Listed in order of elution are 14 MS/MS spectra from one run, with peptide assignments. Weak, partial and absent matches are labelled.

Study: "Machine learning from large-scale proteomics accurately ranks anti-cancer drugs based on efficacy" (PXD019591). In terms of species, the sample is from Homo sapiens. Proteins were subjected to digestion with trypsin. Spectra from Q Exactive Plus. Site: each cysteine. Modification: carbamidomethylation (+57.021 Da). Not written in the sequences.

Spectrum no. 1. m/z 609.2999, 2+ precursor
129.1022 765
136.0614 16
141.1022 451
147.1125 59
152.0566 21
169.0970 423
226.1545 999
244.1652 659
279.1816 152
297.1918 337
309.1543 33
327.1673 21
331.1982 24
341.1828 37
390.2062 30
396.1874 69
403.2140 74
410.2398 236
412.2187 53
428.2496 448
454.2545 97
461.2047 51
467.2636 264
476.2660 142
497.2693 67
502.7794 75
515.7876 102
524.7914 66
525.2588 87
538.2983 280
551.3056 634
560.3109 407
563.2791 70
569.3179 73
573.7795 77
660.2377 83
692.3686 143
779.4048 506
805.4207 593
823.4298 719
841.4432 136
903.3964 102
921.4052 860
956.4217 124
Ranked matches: unknown

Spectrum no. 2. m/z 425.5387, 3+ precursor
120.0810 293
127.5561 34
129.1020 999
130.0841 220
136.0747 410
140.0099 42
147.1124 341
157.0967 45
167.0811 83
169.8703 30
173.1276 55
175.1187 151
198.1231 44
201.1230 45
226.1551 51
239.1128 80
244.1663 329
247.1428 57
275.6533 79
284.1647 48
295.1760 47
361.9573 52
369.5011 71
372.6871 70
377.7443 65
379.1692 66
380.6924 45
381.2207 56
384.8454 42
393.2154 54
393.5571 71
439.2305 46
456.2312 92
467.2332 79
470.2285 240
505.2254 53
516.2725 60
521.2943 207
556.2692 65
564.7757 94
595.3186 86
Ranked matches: unassigned

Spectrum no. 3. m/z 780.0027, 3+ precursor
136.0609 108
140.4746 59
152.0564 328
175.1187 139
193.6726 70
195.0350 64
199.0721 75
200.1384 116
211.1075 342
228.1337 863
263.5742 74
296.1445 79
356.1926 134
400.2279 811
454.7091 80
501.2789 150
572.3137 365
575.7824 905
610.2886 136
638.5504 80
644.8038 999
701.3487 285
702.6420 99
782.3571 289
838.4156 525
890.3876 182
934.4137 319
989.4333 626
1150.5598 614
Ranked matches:
- VQQSSESSTSS(ph)PSQHEATPGAR [80%]
Peak identities: y1 175.1187 | a2 200.1384 | b2-NH3 211.1075 | b2 228.1337 | b3 356.1926 | y4 400.2279 | y5 501.2789 | y6 572.3137 | y11++ 575.7824 | y12-H3PO4++ 610.2886 | y8 838.4156 | b9 934.4137 | y11 1150.5598

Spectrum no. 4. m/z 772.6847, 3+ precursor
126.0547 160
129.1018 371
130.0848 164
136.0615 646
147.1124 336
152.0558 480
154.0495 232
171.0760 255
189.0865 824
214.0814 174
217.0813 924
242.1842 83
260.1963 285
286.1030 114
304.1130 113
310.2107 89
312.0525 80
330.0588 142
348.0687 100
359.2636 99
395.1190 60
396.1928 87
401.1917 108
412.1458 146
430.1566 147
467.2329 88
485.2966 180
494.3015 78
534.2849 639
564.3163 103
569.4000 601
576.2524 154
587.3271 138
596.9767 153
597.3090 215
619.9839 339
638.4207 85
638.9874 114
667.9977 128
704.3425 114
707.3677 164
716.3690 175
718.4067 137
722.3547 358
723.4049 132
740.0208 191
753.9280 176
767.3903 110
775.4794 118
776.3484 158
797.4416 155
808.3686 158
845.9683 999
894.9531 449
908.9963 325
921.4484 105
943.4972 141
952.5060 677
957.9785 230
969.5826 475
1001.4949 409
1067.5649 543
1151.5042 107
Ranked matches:
- SESGS(ph)PSAGGHSKPPHS(ph)PLVLK [98%]
Peak identities: y1-H2O 129.1018 | y1-NH3 130.0848 | y1 147.1124 | a2 189.0865 | b2 217.0813 | y2-H2O 242.1842 | y2 260.1963 | b3-H2O 286.1030 | b3 304.1130 | internal PLV 310.2107 | y3 359.2636 | b5-H3PO4 430.1566 | y9-H3PO4++ 485.2966 | y9++ 534.2849 | y5 569.4000 | b13-H3PO4++ 576.2524 | y6-H3PO4 638.4207 | y14-H3PO4++ 718.4067 | parent-H3PO4+++ 740.0208 | y15-H3PO4++ 753.9280 | y7-H3PO4 775.4794 | y16-H3PO4++ 797.4416 | y17-H3PO4++ 845.9683 | y17++ 894.9531 | y8-H2O 952.5060 | y19-H3PO4++ 957.9785 | y9-H3PO4 969.5826 | y20-H3PO4++ 1001.4949 | y9 1067.5649 | b13-H3PO4 1151.5042

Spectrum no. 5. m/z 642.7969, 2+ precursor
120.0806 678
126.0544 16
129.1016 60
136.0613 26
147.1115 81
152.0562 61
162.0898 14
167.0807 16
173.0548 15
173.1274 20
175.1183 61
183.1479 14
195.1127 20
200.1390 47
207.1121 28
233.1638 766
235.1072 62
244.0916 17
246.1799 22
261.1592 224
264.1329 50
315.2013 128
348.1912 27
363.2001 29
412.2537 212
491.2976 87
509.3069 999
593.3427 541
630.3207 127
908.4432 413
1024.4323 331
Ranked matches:
- LFSSSSS(ph)PPPAK [40%]
- LFSS(ph)SSSPPPAK [25%]
- LFSSS(ph)SSPPPAK [20%]
- LFSSSS(ph)SPPPAK [10%]
Too few site-determining ions to place the modification firmly.
Peak identities (top candidate): immonium F 120.0806 | y1-H2O 129.1016 | y1 147.1115 | internal PP 195.1127 | y2-H2O 200.1390 | internal FS-CO 207.1121 | a2 233.1638 | internal FS 235.1072 | b2 261.1592 | y3 315.2013 | b3 348.1912 | internal PPPA 363.2001 | y4 412.2537 | y5 509.3069 | y10 1024.4323

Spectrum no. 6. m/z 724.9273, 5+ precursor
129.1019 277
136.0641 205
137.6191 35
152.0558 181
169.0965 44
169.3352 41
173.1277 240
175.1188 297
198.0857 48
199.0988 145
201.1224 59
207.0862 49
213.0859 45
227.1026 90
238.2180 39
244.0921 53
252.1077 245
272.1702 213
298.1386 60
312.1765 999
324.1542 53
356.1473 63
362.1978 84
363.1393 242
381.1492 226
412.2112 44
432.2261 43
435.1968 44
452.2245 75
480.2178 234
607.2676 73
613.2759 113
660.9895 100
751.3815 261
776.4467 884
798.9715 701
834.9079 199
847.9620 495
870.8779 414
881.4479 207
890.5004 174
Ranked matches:
- KS(ph)SFNVSDVARPEAAGSPPEEGGCTEGTPAKDHR [20%]
- KSS(ph)FNVSDVARPEAAGSPPEEGGCTEGTPAKDHR [15%]
- KSSFNVS(ph)DVARPEAAGSPPEEGGCTEGTPAKDHR [15%]
- KSSFNVSDVARPEAAGS(ph)PPEEGGCTEGTPAKDHR [10%]
Too few site-determining ions to place the modification firmly.
Peak identities (top candidate): y1 175.1188 | internal EGG 244.0921 | internal PEA 298.1386 | y2 312.1765 | internal PPE 324.1542 | y6++ 362.1978 | b4-H3PO4 432.2261 | internal AKDH 452.2245 | y17+++ 613.2759 | y16++ 870.8779 | y8 881.4479

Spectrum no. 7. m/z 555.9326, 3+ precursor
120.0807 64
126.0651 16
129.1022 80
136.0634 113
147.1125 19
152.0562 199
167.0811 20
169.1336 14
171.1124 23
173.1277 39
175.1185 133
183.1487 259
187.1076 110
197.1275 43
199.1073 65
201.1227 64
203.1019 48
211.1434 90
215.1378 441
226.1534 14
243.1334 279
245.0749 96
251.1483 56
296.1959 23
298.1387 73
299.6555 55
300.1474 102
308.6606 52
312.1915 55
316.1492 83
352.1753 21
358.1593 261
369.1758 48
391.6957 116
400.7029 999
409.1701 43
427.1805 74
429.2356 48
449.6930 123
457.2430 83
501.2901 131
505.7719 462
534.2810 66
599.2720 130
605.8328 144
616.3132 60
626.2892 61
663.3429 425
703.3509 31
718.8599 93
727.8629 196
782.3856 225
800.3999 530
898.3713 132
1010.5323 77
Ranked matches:
- IEDVTPIPSDS(ph)TRR [75%]
- IEDVTPIPSDST(ph)RR [20%]
Too few site-determining ions to place the modification firmly.
Peak identities (top candidate): internal TP-CO 171.1124 | internal VT-CO 173.1277 | y1 175.1185 | internal PI-CO 183.1487 | internal TP 199.1073 | internal VT 201.1227 | internal PI 211.1434 | a2 215.1378 | b2 243.1334 | internal ED 245.0749 | y4-H3PO4++ 251.1483 | internal DVT-H2O 298.1387 | y5-H3PO4++ 308.6606 | internal TPI 312.1915 | internal DVT 316.1492 | y6-H3PO4++ 352.1753 | b3 358.1593 | y7-H3PO4++ 400.7029 | y7++ 449.6930 | y8-H3PO4++ 457.2430 | y4-H3PO4 501.2901 | y9-H3PO4++ 505.7719 | y4 599.2720 | y11-H3PO4++ 605.8328 | y5-H3PO4 616.3132 | y12-H3PO4++ 663.3429 | y6-H3PO4 703.3509 | y13-H3PO4++ 727.8629 | y7-H3PO4 800.3999 | y7 898.3713 | y9-H3PO4 1010.5323

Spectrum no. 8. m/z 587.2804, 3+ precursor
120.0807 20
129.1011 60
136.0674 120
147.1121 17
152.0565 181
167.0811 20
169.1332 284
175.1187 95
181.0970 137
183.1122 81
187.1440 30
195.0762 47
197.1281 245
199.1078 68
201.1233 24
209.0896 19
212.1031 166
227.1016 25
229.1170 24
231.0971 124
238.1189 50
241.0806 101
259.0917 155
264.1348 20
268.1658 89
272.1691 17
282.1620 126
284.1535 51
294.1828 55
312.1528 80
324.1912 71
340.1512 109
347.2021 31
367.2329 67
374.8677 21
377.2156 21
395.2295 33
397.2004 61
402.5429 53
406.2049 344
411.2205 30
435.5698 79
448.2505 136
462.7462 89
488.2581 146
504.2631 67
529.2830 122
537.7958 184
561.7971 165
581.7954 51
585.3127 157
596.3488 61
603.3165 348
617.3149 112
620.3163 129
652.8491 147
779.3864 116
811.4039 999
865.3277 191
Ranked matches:
- EEVVT(ph)PTLPEHTATR [98%]
Peak identities: y1 175.1187 | internal PT-H2O 181.0970 | internal PT 199.1078 | internal EV-CO 201.1233 | internal PE-H2O 209.0896 | internal PE 227.1016 | internal EV 229.1170 | a2 231.0971 | b2-H2O 241.0806 | b2 259.0917 | y5-H2O++ 284.1535 | b3-H2O 340.1512 | y3 347.2021 | y7-H2O++ 397.2004 | y7++ 406.2049 | y4 448.2505 | y8++ 462.7462 | y9-H2O++ 504.2631 | y10++ 561.7971 | y5 585.3127 | y11-H3PO4++ 603.3165 | y12-H3PO4++ 652.8491 | y7 811.4039

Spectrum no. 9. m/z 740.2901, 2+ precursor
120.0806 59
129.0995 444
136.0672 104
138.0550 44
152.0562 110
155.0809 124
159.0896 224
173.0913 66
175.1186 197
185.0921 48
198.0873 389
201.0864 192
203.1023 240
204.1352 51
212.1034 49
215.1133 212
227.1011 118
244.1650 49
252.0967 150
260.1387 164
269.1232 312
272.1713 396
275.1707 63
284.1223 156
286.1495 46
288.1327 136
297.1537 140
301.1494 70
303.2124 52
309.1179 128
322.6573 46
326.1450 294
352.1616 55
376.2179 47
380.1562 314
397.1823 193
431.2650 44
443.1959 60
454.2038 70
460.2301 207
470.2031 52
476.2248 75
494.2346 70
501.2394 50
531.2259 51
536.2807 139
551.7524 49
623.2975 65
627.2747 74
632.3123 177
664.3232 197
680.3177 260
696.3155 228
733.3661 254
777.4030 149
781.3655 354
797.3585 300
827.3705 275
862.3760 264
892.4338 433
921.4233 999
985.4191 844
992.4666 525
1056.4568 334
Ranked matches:
- GAS(ph)QAGM(ox)TGYGMPR [99%]
Peak identities: y1 175.1186 | b3-H3PO4 198.0873 | y2 272.1713 | b4-H3PO4 326.1450 | b5-H3PO4 397.1823 | b6-H3PO4 454.2038 | y4 460.2301 | y5 623.2975 | y12-H3PO4++ 627.2747 | y6 680.3177 | y7 781.3655 | y9-CH4SO 921.4233 | y9 985.4191 | y10-CH4SO 992.4666 | y10 1056.4568

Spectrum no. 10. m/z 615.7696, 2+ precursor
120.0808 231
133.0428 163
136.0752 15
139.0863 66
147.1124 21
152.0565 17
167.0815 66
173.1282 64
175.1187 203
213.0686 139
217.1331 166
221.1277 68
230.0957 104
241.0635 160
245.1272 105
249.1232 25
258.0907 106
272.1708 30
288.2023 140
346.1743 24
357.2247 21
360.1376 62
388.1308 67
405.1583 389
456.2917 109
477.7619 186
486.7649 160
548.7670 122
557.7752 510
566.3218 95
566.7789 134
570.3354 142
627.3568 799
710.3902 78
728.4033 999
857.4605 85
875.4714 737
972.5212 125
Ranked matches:
- CPFTGNVS(ph)IR [99%]
Peak identities: immonium F 120.0808 | a1 133.0428 | y1 175.1187 | internal PF-CO 217.1331 | internal FT-CO 221.1277 | a2 230.0957 | internal PF 245.1272 | internal FT 249.1232 | b2 258.0907 | y2 288.2023 | internal PFT 346.1743 | y3-H3PO4 357.2247 | b3 405.1583 | y4-H3PO4 456.2917 | y9-H3PO4++ 486.7649 | parent-H3PO4++ 566.7789 | y5-H3PO4 570.3354 | y6-H3PO4 627.3568 | y7-H3PO4 728.4033 | y8-H3PO4 875.4714 | y9-H3PO4 972.5212

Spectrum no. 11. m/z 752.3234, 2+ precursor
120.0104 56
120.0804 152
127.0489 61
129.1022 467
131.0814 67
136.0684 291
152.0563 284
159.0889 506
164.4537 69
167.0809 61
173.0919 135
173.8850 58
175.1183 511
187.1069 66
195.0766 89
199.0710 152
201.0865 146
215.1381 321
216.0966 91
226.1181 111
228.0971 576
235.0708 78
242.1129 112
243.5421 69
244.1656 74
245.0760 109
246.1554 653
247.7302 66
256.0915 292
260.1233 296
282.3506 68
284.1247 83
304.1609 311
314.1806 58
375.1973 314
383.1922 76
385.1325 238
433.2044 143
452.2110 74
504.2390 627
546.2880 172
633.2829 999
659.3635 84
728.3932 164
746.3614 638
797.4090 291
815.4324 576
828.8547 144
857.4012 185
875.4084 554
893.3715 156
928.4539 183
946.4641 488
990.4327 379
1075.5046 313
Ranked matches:
- TGTAEMSS(ph)ILEER [85%]
- TGTAEMS(ph)SILEER [10%]
Too few site-determining ions to place the modification firmly.
Peak identities (top candidate): a2 131.0814 | y1 175.1183 | b3-H2O 242.1129 | b3 260.1233 | y2 304.1609 | y3 433.2044 | y4 546.2880 | y5 659.3635 | y6-H3PO4 728.3932 | y7-H3PO4 815.4324 | y8-H3PO4 946.4641 | y9-H3PO4 1075.5046

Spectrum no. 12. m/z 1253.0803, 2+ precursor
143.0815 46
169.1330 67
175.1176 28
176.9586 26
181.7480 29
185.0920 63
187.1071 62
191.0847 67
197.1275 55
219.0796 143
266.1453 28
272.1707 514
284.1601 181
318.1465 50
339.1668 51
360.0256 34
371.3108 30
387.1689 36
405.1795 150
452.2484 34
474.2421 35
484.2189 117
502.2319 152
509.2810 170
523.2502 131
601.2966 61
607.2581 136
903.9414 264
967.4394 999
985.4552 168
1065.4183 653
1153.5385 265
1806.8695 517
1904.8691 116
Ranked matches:
- SMVSPVPSPTGTISVPNSCPAS(ph)PR [90%]
Peak identities: internal PV-CO 169.1330 | y1 175.1176 | internal SP 185.0920 | internal VS 187.1071 | a2 191.0847 | internal PV 197.1275 | b2 219.0796 | y2 272.1707 | internal VSP 284.1601 | b3 318.1465 | b4-H2O 387.1689 | b4 405.1795 | b5-H2O 484.2189 | b5 502.2319 | y5-H3PO4 509.2810 | b6 601.2966 | y5 607.2581 | y18-H3PO4++ 903.9414 | y9-H3PO4 967.4394 | y9 1065.4183 | y11-H3PO4 1153.5385 | y18-H3PO4 1806.8695 | y18 1904.8691

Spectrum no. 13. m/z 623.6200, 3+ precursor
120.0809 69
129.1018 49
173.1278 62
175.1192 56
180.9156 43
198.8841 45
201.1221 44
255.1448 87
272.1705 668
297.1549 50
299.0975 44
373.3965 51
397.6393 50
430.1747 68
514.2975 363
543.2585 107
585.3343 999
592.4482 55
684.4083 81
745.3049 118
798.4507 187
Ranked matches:
- SLS(ph)CLSDLDGGVALEPR [65%]
- S(ph)LSCLSDLDGGVALEPR [20%]
- SLSCLS(ph)DLDGGVALEPR [10%]
Too few site-determining ions to place the modification firmly.
Peak identities (top candidate): a2 173.1278 | y1 175.1192 | b2 201.1221 | y2-NH3 255.1448 | y2 272.1705 | b4-H3PO4 430.1747 | y4 514.2975 | b5-H3PO4 543.2585 | y5 585.3343 | y6 684.4083 | b7-H3PO4 745.3049 | y8 798.4507

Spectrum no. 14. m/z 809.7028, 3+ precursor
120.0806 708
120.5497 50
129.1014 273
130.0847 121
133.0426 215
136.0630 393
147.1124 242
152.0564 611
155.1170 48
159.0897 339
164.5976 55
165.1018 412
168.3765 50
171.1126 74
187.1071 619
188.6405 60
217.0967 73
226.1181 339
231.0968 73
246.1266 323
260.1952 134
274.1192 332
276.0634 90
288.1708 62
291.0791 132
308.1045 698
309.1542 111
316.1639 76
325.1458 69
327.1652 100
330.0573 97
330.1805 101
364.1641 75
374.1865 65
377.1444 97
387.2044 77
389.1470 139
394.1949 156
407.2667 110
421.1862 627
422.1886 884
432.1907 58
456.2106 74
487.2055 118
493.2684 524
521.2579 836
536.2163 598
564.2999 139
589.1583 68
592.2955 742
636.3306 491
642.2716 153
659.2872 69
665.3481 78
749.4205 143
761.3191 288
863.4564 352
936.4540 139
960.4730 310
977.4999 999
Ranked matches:
- FCLDPQTEADCINNINDFLK [99%]
Peak identities: immonium F 120.0806 | y1-H2O 129.1014 | y1-NH3 130.0847 | immonium C(cam) 133.0426 | y1 147.1124 | y2 260.1952 | b2 308.1045 | internal PQT-H2O 309.1542 | internal PQT 327.1652 | internal NDF 377.1444 | internal CLD 389.1470 | y3 407.2667 | b3 421.1862 | b4 536.2163 | y5 636.3306 | internal PQTEAD 642.2716 | y6 749.4205 | b6 761.3191 | y7 863.4564 | y8-NH3 960.4730 | y8 977.4999